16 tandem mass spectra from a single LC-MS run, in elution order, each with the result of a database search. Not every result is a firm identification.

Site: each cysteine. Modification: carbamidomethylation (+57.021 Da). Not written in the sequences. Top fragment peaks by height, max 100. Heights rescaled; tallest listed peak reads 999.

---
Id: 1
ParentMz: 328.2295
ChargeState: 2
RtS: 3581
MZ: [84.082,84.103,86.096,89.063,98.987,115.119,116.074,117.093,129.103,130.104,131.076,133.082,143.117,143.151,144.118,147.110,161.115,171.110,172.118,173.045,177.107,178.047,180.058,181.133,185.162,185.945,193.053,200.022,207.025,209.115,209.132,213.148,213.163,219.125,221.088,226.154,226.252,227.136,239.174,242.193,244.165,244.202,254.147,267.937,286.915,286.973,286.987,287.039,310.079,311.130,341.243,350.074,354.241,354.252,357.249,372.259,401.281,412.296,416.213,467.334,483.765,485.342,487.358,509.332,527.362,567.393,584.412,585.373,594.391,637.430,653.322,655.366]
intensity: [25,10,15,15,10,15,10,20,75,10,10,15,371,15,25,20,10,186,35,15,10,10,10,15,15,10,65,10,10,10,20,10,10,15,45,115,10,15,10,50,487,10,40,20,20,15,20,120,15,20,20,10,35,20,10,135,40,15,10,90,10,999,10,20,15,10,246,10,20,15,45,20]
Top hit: not identified

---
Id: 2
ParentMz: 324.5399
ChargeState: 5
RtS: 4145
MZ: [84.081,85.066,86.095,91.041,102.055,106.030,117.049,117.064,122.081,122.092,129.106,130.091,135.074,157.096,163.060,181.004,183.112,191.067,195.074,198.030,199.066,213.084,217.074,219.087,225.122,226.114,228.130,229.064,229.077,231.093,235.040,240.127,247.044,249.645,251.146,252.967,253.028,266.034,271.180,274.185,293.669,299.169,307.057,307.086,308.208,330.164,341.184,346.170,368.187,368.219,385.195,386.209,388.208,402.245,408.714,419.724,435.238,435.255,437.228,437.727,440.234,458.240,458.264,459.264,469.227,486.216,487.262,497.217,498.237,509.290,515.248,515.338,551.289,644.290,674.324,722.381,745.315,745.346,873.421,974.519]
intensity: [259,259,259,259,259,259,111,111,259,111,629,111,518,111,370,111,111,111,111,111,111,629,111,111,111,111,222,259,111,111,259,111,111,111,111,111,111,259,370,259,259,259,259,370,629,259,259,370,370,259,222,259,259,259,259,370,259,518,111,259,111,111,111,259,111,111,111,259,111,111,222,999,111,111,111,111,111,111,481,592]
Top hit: unidentified

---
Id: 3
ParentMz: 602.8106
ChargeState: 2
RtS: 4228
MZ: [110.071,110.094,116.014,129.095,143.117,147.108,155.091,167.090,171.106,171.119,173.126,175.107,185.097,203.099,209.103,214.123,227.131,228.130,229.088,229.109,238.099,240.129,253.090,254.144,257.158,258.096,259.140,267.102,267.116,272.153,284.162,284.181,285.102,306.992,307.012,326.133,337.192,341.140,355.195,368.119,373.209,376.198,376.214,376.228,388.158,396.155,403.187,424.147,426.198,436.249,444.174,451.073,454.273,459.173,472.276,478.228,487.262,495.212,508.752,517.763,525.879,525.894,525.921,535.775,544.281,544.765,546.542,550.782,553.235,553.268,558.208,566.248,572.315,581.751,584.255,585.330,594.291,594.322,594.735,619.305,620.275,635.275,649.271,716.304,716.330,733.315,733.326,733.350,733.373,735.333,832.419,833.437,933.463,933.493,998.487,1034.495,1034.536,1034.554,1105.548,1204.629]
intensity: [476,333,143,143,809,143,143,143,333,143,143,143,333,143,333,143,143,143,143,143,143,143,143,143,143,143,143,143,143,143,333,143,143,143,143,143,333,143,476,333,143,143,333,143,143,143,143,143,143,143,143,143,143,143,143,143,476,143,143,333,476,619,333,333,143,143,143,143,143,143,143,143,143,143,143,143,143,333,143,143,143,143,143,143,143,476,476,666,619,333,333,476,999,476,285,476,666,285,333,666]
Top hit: VATTVNNETQK
Estimated confidence: leaning, 80%
Not ruled out: AVTTVNNETQK - doubtful, 15%
More than one sequence is compatible with the scan.
Peak annotations (best match): 143.117 a2; 147.108 y1; 171.119 b2; 254.144 b3-H2O; 257.158 y2-H2O; 272.153 b3; 355.195 b4-H2O; 373.209 b4; 376.214 y3; 454.273 b5-H2O; 472.276 b5; 487.262 y4-H2O; 508.752 y9-H2O 2+; 517.763 y9 2+; 544.281 y10-H2O 2+; 544.765 y10-NH3 2+; 553.268 y10 2+; 594.291 p-NH3 2+; 619.305 y5; 716.330 y6-NH3; 733.350 y6; 832.419 y7; 933.463 y8; 1034.495 y9; 1105.548 y10; 1204.629 p

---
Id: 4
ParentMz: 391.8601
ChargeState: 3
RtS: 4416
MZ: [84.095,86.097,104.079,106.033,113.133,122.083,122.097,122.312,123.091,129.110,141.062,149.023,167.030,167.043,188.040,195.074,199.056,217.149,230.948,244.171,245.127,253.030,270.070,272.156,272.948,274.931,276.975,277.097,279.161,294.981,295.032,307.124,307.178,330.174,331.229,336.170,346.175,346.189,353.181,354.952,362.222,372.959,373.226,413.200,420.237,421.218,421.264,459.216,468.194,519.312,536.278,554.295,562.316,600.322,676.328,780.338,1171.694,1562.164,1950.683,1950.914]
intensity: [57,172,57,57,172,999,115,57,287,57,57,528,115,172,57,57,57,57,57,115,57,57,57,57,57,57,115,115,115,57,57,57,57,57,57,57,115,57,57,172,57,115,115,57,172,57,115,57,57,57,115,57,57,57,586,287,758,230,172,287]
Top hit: unknown

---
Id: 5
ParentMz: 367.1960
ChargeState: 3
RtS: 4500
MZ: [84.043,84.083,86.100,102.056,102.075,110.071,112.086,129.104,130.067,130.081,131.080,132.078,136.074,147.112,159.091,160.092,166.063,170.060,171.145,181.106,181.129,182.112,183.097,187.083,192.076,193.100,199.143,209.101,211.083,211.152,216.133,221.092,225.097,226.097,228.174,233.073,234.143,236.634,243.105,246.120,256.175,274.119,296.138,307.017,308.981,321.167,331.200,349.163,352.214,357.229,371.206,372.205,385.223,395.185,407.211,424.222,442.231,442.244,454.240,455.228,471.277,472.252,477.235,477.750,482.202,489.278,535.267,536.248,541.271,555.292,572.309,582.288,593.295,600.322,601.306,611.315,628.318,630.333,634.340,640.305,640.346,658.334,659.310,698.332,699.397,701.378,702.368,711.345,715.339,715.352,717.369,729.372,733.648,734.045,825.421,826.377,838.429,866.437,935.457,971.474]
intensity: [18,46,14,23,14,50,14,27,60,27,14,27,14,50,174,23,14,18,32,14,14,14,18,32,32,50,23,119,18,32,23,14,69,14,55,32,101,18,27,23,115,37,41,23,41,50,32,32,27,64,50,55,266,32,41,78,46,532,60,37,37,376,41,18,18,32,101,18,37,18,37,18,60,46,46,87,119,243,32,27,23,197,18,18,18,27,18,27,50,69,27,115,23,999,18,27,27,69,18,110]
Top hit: RVESWAHSK
Estimated confidence: fairly confident, 90%
Not ruled out: none in contention
Precursor error: +8.3 ppm; Cleavages seen: 7 of 8; Organism: Helicobacter pylori; Residues the ladder does not order: R1-V2
Peak annotations: 84.043 immonium E-H2O; 84.083 immonium K-NH3; 102.056 immonium E; 110.071 immonium H; 112.086 immonium R-NH3; 129.104 y1-H2O; 147.112 y1; 159.091 immonium W; 160.092 immonium W M+1; 181.106 int AH-CO; 209.101 int AH; 216.133 y2-H2O; 225.097 int HS; 226.097 int HS M+1; 228.174 a2; 234.143 y2; 236.634 b4 2+; 256.175 b2; 274.119 int SW; 296.138 int AHS; 321.167 b5-NH3 2+; 357.229 a3; 371.206 y3; 385.223 b3; 395.185 int WAH; 424.222 y4-H2O; 442.244 y4; 454.240 b4-H2O; 455.228 b4-NH3; 472.252 b4; 477.235 b8 2+; 611.315 y5-NH3; 628.318 y5; 630.333 a5; 640.305 b5-H2O; 658.334 b5; 698.332 y6-NH3; 701.378 a6; 711.345 b6-H2O; 715.352 y6; 729.372 b6; 826.377 y7-H2O; 838.429 a7; 866.437 b7; 935.457 b8-H2O

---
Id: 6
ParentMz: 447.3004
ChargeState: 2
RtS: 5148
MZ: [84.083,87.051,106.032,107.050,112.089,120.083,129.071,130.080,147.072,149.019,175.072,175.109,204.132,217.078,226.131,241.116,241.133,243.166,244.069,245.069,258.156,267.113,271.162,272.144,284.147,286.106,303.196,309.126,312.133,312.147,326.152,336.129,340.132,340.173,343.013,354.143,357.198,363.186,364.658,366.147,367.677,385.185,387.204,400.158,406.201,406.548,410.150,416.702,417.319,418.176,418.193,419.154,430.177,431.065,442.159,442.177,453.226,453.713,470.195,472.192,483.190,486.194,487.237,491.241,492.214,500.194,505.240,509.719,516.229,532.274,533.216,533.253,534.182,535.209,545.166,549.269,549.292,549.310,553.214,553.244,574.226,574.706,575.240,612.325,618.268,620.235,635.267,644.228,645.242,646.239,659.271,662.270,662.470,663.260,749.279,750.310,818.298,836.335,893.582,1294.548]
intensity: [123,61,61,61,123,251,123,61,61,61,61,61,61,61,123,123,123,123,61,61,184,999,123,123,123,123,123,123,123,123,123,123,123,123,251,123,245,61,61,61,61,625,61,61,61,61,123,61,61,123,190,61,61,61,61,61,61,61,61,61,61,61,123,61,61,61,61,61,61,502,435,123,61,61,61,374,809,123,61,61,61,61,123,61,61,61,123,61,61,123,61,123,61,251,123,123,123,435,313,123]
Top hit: KVLHIVGK
Estimated confidence: doubtful, 35%
Not ruled out: none in contention
Peak annotations: 84.083 immonium K-NH3; 204.132 y2; 303.196 y3; 893.582 p

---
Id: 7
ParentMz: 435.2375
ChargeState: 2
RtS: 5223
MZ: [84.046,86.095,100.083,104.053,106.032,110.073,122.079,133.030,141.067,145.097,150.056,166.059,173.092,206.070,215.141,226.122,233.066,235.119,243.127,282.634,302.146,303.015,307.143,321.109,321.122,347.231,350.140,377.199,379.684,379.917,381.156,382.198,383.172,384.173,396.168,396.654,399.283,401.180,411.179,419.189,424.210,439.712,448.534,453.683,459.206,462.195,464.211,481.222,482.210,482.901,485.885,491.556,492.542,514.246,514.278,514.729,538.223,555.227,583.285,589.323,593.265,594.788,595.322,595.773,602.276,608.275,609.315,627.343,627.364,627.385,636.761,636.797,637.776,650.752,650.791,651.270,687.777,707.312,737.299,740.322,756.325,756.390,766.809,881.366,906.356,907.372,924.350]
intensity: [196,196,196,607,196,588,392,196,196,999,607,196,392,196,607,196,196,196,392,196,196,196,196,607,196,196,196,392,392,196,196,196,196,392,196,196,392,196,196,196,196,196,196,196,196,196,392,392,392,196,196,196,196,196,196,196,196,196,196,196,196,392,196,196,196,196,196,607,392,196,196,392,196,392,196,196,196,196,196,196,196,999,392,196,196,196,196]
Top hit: LEIHTEK
Estimated confidence: leaning, 70%
Not ruled out: none in contention
Peak annotations: 84.046 immonium E-H2O; 86.095 immonium L/I; 110.073 immonium H; 215.141 a2; 243.127 b2; 377.199 y3; 514.246 y4; 609.315 y5-H2O; 627.343 y5; 756.390 y6

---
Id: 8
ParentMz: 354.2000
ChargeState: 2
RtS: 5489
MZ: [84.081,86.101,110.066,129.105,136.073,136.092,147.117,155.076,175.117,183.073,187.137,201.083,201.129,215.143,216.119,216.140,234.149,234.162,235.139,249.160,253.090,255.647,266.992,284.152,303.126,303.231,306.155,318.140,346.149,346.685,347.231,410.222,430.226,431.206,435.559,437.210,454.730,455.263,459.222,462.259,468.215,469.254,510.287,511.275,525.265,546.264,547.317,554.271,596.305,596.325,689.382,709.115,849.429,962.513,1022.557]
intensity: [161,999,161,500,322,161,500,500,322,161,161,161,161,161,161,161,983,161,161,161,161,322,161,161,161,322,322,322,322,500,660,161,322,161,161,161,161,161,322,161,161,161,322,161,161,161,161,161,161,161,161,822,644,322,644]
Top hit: no reliable match

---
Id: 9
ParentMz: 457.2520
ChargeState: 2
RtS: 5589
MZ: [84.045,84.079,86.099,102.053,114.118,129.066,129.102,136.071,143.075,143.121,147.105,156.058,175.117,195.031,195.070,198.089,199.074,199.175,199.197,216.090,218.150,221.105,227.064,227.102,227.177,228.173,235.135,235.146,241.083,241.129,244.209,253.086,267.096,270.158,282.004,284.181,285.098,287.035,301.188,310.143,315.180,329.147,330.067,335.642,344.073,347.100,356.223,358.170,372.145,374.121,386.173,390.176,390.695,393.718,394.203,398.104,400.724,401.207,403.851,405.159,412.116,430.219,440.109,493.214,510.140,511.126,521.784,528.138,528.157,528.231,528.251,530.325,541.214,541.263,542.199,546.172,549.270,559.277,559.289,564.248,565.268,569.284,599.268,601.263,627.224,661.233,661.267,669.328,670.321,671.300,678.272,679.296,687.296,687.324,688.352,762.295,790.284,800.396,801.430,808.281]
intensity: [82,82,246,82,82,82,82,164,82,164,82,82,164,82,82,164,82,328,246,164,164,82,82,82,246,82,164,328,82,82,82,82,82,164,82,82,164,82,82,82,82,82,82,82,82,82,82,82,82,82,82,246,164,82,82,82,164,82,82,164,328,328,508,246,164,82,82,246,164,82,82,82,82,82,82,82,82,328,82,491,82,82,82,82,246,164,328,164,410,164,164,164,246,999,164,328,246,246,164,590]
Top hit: IIEAENPK
Estimated confidence: tentative, 60%
Not ruled out: none in contention
Peak annotations: 84.045 immonium E-H2O; 84.079 immonium K-NH3; 86.099 immonium L/I; 102.053 immonium E; 129.102 y1-H2O; 199.175 a2; 227.177 b2; 335.642 y6-NH3 2+; 356.223 b3; 400.724 y7 2+; 541.263 y5-NH3; 669.328 y6-H2O; 670.321 b6; 687.324 y6; 800.396 y7

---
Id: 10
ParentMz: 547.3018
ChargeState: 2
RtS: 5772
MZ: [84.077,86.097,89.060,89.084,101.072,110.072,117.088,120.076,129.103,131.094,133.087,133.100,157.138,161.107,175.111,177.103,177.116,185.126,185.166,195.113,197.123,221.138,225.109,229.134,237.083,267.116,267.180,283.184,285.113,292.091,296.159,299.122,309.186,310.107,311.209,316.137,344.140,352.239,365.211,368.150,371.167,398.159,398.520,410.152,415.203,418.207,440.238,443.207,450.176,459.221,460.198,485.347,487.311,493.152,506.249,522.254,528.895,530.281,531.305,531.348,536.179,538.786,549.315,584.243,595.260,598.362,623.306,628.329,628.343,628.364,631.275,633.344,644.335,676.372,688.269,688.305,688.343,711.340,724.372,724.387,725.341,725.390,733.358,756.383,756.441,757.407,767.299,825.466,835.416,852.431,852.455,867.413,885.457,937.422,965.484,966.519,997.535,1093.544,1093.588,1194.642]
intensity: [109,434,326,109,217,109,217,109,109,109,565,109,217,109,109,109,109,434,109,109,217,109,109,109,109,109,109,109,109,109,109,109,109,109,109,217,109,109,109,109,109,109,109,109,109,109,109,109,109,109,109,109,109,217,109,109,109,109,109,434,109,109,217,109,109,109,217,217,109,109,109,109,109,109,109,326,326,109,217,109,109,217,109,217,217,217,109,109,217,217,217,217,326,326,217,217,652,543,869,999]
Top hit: KLQTTPSYR
Estimated confidence: fairly confident, 90%
Not ruled out: none in contention
Precursor error: -3.4 ppm; Cleavages seen: 6 of 8; Residues the ladder does not order: P6-S7, Y8-R9
Peak annotations: 86.097 immonium L/I; 101.072 immonium Q; 352.239 b3-H2O; 418.207 y7-NH3 2+; 522.254 y4; 538.786 p-NH3 2+; 623.306 y5; 724.372 y6; 756.441 b7; 835.416 y7-NH3; 852.431 y7; 965.484 y8; 1093.588 p

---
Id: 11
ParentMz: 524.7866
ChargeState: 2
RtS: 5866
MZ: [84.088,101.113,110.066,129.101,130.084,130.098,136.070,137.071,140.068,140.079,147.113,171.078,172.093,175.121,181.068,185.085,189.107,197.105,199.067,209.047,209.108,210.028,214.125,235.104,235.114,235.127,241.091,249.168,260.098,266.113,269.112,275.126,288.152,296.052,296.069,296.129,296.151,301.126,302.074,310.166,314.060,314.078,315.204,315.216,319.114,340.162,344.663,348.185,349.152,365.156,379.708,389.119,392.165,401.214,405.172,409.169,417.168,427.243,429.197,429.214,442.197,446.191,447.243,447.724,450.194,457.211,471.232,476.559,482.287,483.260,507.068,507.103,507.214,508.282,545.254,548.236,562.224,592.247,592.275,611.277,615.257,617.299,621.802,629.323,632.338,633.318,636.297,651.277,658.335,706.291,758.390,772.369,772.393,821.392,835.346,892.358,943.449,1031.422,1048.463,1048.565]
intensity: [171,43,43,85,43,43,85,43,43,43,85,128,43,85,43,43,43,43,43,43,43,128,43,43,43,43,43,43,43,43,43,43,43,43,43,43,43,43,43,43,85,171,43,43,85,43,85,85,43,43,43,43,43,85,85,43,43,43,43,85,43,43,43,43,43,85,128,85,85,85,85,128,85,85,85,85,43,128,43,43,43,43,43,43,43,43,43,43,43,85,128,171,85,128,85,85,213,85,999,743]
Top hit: KVSTWHYK
Estimated confidence: fairly confident, 90%
Not ruled out: none in contention
Precursor error: +8.1 ppm; Cleavages seen: 5 of 7; Residues the ladder does not order: K1-V2, H6-Y7
Peak annotations: 129.101 y1-H2O; 130.084 y1-NH3; 147.113 y1; 315.204 b3; 447.243 y3; 633.318 y4; 821.392 y6; 1048.565 p

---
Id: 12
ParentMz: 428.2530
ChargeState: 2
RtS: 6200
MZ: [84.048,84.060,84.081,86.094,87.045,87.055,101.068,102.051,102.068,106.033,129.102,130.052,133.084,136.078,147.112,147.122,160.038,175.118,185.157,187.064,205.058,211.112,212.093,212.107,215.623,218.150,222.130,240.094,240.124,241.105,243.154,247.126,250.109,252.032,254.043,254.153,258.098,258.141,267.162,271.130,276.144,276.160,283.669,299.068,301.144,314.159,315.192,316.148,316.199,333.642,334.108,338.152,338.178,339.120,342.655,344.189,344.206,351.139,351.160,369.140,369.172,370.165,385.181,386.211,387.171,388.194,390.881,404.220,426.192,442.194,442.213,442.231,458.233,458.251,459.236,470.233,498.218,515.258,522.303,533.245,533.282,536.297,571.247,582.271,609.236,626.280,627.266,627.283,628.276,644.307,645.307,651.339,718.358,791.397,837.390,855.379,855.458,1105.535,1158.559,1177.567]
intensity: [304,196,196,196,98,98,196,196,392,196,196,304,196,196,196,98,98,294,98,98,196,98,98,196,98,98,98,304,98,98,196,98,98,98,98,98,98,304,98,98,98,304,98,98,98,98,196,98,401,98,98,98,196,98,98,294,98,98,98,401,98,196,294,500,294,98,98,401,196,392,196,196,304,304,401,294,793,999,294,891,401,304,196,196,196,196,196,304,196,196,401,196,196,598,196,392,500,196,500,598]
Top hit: none found

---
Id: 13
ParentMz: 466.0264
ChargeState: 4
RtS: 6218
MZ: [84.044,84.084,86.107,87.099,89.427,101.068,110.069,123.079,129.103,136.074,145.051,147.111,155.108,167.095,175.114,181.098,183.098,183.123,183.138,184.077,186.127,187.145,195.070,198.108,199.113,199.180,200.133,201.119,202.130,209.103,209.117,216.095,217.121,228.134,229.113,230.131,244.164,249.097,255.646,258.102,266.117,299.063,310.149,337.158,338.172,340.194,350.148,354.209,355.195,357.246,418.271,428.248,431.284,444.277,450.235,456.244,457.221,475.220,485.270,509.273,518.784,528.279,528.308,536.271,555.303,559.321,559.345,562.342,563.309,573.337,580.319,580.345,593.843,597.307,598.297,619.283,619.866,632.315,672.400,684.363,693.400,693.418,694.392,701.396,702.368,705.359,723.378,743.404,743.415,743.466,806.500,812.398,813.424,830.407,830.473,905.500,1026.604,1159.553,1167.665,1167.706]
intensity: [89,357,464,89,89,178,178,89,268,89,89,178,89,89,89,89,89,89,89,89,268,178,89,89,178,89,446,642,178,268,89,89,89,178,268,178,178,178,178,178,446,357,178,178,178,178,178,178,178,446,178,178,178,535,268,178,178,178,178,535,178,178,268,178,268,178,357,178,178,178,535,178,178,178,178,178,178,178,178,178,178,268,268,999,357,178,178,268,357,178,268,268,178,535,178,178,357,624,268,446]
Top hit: KRNESKPTILLAHQPK with an M+1 precursor
Estimated confidence: fairly confident, 90%
Not ruled out: none in contention
Cleavages seen: 9 of 15; Residues the ladder does not order: K1-N3, S5-K6, P7-I9, H13-Q14
Peak annotations: 84.044 immonium E-H2O; 101.068 immonium Q; 110.069 immonium H; 129.103 y1-H2O; 147.111 y1; 200.133 b3 2+; 244.164 y2; 255.646 b4-H2O 2+; 337.158 int AHQ; 354.209 y3-H2O; 355.195 y3-NH3; 509.273 y4; 518.784 b9-H2O 2+; 528.279 b4; 559.345 y10 2+; 563.309 y5-NH3; 580.319 y5; 597.307 b5-H2O; 598.297 b5-NH3; 693.400 y6; 694.392 y6 M+1; 743.415 b6; 806.500 y7; 1167.665 b10

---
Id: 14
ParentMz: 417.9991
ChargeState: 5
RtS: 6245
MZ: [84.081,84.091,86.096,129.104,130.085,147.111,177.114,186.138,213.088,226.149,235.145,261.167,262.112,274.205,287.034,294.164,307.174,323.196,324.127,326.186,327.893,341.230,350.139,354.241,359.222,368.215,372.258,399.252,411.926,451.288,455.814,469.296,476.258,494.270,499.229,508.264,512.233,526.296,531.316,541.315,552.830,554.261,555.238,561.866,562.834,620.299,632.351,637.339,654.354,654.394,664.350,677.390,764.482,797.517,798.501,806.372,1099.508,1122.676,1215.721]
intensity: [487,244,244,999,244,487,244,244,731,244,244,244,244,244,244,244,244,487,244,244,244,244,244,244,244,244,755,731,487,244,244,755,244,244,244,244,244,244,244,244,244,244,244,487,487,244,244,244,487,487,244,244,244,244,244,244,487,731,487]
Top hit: no peptide assigned

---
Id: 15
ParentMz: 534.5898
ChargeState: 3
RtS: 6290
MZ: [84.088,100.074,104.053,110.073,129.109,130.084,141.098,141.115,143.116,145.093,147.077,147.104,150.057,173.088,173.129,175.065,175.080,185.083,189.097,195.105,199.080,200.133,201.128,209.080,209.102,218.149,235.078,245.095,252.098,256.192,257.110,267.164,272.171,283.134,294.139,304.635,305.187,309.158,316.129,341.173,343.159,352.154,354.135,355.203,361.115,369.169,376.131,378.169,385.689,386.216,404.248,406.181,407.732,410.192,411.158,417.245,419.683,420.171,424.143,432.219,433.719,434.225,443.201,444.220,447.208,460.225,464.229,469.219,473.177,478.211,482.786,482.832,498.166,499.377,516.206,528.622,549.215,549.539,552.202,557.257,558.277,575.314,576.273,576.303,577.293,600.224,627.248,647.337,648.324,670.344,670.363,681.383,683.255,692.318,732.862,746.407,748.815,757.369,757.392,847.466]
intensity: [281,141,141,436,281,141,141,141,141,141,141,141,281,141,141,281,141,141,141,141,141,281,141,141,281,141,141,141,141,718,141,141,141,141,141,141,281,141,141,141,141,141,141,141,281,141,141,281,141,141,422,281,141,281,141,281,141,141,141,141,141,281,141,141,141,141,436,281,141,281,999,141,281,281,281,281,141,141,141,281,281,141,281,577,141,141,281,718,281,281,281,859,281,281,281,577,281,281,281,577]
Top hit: HNMDKETVAGDVSAK
Estimated confidence: confident, 99%
Not ruled out: none in contention
Precursor error: -2.5 ppm; Cleavages seen: 9 of 14; Residues the ladder does not order: N2-D4, K5-E6, G10-D11, A14-K15
Peak annotations: 104.053 immonium M; 110.073 immonium H; 130.084 y1-NH3; 201.128 y2-NH3; 218.149 y2; 235.078 b2-NH3; 304.635 b5-H2O 2+; 305.187 y3; 343.159 int VAGD; 361.115 int NMD; 369.169 b6-H2O 2+; 378.169 b6 2+; 404.248 y4; 419.683 b7-H2O 2+; 420.171 b7-NH3 2+; 469.219 b8-H2O 2+; 478.211 b8 2+; 498.166 b4; 558.277 y6-H2O; 576.303 y6; 647.337 y7; 732.862 y14 2+; 746.407 y8; 847.466 y9

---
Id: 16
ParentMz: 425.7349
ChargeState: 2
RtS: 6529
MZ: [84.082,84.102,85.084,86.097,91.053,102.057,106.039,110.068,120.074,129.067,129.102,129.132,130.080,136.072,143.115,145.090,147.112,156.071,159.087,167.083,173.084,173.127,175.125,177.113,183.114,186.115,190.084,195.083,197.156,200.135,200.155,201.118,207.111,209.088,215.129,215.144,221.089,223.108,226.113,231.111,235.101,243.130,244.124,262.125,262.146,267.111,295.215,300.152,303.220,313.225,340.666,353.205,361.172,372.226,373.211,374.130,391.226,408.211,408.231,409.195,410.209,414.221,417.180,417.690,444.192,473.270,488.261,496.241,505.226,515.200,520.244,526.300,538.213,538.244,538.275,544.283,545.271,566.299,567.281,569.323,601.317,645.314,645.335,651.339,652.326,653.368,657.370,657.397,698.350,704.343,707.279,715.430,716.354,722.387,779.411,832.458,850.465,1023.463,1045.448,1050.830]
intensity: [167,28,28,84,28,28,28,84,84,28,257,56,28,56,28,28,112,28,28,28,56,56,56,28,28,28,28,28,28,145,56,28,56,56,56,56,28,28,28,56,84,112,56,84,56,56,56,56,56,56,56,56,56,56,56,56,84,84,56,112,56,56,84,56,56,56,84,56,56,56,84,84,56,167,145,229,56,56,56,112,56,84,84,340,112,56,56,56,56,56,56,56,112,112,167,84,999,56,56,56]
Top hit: AKIEFDK
Estimated confidence: fairly confident, 95%
Not ruled out: none in contention
Precursor error: -5.1 ppm; Cleavages seen: 6 of 6; Residues the ladder does not order: none
Peak annotations: 84.082 immonium K-NH3; 85.084 immonium K-NH3 M+1; 86.097 immonium L/I; 129.102 y1-H2O; 130.080 y1-NH3; 147.112 y1; 183.114 b2-NH3; 200.135 b2; 244.124 y2-H2O; 262.146 y2; 295.215 b3-H2O; 313.225 b3; 409.195 y3; 520.244 y4-H2O; 538.244 y4; 651.339 y5; 704.343 b6; 779.411 y6; 850.465 p

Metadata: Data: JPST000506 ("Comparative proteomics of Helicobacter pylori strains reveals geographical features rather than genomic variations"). Sample conditions: organism: Helicobacter pylori. The protease here was trypsin.